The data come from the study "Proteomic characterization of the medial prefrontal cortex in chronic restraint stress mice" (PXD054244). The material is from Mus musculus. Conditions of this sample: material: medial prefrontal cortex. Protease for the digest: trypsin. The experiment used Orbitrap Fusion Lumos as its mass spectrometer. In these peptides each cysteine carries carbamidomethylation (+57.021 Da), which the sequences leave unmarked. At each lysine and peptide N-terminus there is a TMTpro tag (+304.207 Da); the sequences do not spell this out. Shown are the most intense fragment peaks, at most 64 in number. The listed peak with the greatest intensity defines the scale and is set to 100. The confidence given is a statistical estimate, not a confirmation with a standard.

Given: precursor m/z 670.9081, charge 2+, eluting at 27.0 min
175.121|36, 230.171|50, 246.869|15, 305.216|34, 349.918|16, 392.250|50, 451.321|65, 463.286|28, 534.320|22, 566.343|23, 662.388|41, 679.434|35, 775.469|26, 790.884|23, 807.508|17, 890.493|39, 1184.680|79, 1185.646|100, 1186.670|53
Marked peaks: 451.321 y1; 566.343 y2; 679.434 y3; 392.250 b1; 463.286 b2; 534.320 b3; 662.388 b5; 775.469 b6; 890.493 b7; 305.216 whole tag
Best match: SAAGALDK (0.99)
Calculated monoisotopic mass: 1339.7957 Da; Matched intensity: 48%; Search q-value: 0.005; Species: Mus musculus; Residues the ladder does not order: G4-A5